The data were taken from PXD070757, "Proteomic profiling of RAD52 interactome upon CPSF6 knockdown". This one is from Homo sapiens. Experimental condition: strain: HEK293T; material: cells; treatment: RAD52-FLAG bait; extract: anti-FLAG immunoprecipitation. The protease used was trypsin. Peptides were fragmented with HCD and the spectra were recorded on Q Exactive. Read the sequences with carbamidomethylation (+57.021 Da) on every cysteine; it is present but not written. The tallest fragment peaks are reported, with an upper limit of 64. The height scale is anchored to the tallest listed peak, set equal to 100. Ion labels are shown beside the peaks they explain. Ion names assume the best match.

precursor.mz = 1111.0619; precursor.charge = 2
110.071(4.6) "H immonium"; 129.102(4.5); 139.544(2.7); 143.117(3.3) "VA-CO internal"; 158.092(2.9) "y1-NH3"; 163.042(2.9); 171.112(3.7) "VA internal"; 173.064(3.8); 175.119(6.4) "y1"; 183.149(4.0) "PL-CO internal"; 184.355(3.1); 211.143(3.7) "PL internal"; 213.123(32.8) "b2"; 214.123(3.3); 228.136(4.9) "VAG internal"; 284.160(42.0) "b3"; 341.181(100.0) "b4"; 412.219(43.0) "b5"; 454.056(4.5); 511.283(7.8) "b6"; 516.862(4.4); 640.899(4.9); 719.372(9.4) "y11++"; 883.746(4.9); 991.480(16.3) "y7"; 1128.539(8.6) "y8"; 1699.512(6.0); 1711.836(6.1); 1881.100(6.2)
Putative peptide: [+42.0106]-AVAGAVSGEPLVHWCTQQLR
Assignment confidence: 0.90
Theoretical neutral mass: 2220.1110 Da | Precursor error: -0.8 ppm | Intensity explained: 84% | Cleavages seen: 9 of 19 | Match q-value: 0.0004 | Neutral mass: 2220.109 Da